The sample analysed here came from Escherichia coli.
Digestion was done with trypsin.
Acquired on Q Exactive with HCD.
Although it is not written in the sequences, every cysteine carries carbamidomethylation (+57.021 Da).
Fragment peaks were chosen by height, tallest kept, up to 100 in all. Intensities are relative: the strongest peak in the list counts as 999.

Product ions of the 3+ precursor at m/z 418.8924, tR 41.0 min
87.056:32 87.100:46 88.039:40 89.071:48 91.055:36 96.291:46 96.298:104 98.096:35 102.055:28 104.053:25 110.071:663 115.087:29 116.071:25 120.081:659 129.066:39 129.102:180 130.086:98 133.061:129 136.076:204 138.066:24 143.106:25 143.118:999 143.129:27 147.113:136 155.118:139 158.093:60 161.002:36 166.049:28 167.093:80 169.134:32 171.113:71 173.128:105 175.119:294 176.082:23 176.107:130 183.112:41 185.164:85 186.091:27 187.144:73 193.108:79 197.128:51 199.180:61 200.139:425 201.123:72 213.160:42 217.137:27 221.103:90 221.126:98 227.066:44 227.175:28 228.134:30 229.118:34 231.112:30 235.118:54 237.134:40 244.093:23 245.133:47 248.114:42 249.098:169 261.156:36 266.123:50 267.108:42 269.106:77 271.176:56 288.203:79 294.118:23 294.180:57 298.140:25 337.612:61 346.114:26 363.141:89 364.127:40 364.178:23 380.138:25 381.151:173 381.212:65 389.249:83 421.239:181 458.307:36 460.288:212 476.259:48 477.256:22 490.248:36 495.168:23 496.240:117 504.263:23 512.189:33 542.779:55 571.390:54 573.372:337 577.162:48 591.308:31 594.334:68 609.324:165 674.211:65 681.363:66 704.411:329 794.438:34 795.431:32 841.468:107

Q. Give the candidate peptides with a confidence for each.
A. GIDQHMLATLR [99%]

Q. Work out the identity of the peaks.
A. 88.039 (immonium D); 104.053 (immonium M); 110.071 (immonium H); 143.118 (a(2)); 158.093 (y(1)-NH3); 171.113 (b(2)); 175.119 (y(1)); 271.176 (y(2)-NH3); 288.203 (y(2)); 381.151 (DQH internal); 389.249 (y(3)); 421.239 (y(7)++); 460.288 (y(4)); 476.259 (y(8)-H2O++); 512.189 (DQHM internal); 542.779 (y(9)++); 573.372 (y(5)); 704.411 (y(6)); 841.468 (y(7))

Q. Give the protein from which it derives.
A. Thymidylate kinase (tmk, Q8X8H6), residues 114 to 124.

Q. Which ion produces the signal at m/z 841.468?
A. Ion: y(7). m/z: 841.468. Corresponds to the last 7 residues (HMLATLR), charge 1+.